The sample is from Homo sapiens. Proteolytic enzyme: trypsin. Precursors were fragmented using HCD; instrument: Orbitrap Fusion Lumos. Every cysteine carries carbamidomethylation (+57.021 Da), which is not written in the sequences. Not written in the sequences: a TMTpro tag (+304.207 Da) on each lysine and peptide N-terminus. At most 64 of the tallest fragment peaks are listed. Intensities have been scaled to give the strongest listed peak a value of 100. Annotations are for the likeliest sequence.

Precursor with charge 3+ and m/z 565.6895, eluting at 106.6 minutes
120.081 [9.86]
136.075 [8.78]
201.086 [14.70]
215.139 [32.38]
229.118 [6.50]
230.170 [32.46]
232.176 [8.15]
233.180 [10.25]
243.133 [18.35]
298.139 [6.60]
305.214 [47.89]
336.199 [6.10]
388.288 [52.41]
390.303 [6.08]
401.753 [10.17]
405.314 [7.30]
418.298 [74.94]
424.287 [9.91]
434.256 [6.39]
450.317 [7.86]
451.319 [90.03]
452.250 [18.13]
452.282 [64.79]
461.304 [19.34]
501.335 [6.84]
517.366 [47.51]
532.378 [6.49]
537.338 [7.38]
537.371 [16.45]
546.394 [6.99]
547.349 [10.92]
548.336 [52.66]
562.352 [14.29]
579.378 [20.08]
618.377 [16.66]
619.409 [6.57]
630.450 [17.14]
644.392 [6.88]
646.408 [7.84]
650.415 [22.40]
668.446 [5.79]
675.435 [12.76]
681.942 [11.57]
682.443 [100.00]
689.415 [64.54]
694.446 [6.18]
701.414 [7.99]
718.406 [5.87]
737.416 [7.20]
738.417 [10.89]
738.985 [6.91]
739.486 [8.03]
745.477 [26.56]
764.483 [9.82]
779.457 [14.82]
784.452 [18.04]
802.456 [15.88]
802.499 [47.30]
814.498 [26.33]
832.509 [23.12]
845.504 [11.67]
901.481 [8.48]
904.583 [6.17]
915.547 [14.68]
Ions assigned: 201.086: y2-H2O, 305.214: intact tag, 390.303: a1, 418.298: b1, 517.366: b2, 619.409: internal SVK, 630.450: b3, 675.435: internal KLE, 682.443: b7^2, 738.985: b8^2, 739.486: b8^2 M+1, 745.477: b4, 764.483: y4, 814.498: b5-H2O, 832.509: b5
Top candidate: LVLDSVKLEA [high, 99%]
Mods: only the fixed ones; Elemental formula: C65[13C]14H137N13[15N]4O22; Theoretical neutral mass: 1694.0475 Da; Precursor mass error: -0.5 ppm; Backbone bonds with an ion: 8 of 9; Organism: Homo sapiens; Precursor neutral mass: 1694.047 Da
Further peaks fit a co-eluting peptide: ELAALLEAQK, 3+, precursor 565.35. Ions: 451.319: y1, 579.378: y2, 618.377: b3, 650.415: y3, 689.415: b4, 779.457: y4, 802.499: b5